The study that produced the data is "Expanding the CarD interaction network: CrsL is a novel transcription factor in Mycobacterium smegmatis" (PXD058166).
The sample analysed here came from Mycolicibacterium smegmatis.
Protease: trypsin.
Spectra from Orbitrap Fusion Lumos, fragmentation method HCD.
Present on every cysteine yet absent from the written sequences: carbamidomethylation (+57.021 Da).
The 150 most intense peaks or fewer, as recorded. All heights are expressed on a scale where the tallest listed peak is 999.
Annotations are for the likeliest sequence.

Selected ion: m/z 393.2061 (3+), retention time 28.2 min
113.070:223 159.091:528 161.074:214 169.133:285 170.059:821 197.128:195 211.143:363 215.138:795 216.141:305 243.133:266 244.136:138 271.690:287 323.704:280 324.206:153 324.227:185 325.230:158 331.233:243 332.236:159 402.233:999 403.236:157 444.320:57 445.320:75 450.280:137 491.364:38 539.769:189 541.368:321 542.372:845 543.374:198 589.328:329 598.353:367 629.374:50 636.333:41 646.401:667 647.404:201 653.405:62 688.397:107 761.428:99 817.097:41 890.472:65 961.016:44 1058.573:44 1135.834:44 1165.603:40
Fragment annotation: 450.28 (y3), 646.40 (y5), 323.70 (y5^2), 761.43 (y6), 890.47 (y7), 539.77 (y9^2), 629.37 (y5-NH3), 324.21 (y5^2 13C), 647.40 (y5 13C)
Proposed peptide: VGMEDPVKFR - 0.99
PTMs: none
Chemical formula: C52H84N14O15S
Calculated monoisotopic mass: 1176.5961 Da
Error: +0.3 ppm
Matched intensity: 17%
Bonds covered: 5 of 9
Order not fixed by the main ion series: G2-M3, P6-V7, K8-R10